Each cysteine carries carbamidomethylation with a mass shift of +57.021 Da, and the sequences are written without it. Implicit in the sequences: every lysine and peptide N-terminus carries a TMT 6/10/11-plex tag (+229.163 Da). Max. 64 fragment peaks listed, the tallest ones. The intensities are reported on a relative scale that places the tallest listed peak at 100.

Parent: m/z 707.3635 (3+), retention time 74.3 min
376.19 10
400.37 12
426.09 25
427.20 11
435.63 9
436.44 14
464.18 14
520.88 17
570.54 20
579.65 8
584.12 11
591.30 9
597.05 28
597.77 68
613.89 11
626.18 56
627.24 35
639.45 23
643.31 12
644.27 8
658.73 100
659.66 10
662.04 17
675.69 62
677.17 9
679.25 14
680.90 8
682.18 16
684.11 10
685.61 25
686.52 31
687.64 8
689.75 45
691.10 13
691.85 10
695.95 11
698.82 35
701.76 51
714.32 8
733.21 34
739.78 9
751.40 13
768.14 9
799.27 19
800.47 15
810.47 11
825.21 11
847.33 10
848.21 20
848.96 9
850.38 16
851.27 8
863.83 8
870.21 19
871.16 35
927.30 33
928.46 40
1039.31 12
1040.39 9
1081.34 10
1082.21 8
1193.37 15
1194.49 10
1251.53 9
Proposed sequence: GEAAAGIAGPGPVEAGCPGPR (90%)
Modifications: only the fixed ones
Formula: C87[13C]4H147N26[15N]O29S
Monoisotopic mass: 2119.0683 Da
Error: +0.2 ppm
Intensity explained: 27%
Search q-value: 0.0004
Species: Mus musculus
Precursor neutral mass: 2119.069 Da
Order not fixed by the main ion series: G1-I7, P10-G11, P12-V13, P18-R21
Fragment annotation:
426.09,y4
597.77,y12^2
626.18,y13^2
639.45,b13^2
643.31,y6
714.32,y7
768.14,b16^2
799.27,b7
825.21,y8-H2O
870.21,b8
927.30,b9
1039.31,y10
1040.39,y10 M+1
1081.34,b11
1082.21,b11 M+1
1193.37,y12
1194.49,y12 M+1

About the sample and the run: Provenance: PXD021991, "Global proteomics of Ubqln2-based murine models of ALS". Species in the dataset: Homo sapiens and Mus musculus. Conditions of this sample: material: hippocampus; tmt channels: Ubqln2 knockout and wild type littermates mixed; method: TMT10-plex SPS-MS3, Orbitrap Fusion; fraction: 9. The peptides come from proteins digested with trypsin. Dissociation method: CID. The fragment scans are low resolution (about ±0.5 m/z).